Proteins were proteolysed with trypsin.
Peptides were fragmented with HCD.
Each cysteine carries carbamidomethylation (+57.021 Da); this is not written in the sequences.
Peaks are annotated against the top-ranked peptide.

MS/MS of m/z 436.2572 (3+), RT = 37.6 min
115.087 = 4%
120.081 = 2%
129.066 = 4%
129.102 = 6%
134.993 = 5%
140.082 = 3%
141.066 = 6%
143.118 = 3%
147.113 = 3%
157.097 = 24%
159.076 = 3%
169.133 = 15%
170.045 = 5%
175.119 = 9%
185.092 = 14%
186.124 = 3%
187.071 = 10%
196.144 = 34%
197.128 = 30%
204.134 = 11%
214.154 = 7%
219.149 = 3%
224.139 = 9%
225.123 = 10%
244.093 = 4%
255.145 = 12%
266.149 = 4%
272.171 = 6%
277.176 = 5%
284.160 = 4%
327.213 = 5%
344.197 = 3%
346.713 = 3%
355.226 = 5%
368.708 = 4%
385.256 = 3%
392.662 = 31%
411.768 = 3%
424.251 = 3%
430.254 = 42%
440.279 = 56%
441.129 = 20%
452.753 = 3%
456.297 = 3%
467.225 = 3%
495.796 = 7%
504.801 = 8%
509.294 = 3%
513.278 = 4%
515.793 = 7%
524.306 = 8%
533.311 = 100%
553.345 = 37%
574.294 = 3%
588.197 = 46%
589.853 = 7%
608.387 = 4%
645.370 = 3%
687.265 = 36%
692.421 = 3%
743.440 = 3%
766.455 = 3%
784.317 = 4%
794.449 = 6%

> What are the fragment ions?
  159.076 GE-CO internal
  175.119 y1
  187.071 GE internal
  214.154 a2
  224.139 b2-H2O
  225.123 b2-NH3
  244.093 GEG internal
  255.145 y2-NH3
  272.171 y2
  277.176 y5++
  327.213 GLR internal
  346.713 y6-NH3++
  355.226 y6++
  368.708 b7-H2O++
  385.256 y3
  411.768 y7++
  430.254 precursor-H2O+++
  440.279 y8++
  452.753 b9-H2O++
  456.297 y4
  467.225 b5-H2O
  495.796 y9-H2O++
  504.801 y9++
  509.294 b10-H2O++
  524.306 y10-H2O++
  533.311 y10++
  553.345 y5
  589.853 y11++
  692.421 y6-NH3

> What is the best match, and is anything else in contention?
QLGEGLRPALPR
Match probability: 99%

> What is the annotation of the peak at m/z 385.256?
The peak at m/z 385.256 belongs to y3, i.e. the last 3 residues (LPR), charge 1+.